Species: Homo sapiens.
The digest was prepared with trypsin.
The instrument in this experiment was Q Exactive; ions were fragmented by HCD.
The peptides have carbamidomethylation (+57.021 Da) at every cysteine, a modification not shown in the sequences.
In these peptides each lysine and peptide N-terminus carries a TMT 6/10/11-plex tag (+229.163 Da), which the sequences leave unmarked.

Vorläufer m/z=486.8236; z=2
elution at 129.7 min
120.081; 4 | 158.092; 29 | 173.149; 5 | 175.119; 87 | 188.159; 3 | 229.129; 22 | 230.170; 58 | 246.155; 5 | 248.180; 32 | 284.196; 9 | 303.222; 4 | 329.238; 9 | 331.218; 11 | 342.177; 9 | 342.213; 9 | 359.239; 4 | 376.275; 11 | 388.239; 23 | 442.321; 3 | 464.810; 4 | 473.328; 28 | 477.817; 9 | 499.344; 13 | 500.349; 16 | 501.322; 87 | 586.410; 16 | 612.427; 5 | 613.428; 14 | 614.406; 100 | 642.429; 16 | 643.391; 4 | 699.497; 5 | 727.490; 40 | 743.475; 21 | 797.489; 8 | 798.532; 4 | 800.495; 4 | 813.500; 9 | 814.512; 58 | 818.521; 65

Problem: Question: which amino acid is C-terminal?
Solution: That is arginine (R).

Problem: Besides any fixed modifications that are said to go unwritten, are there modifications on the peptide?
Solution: None.

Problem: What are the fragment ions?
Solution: 175.12 -> y1, 246.16 -> y2, 359.24 -> y3, 642.43 -> y6, 331.22 -> b1, 501.32 -> b3, 614.41 -> b4, 727.49 -> b5, 798.53 -> b6, 158.09 -> y1-NH3, 229.13 -> y2-NH3, 342.21 -> y3-NH3, 303.22 -> a1, 473.33 -> a3, 586.41 -> a4, 699.50 -> a5, 477.82 -> precursor-H2O 2+, 284.20 -> int(VAI), 230.17 -> whole tag

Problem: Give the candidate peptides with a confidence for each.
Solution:
#1 TVAIIAR 90%

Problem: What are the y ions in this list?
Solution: y1, y2, y3 and y6.

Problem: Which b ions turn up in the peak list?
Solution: b1, b3, b4, b5 and b6.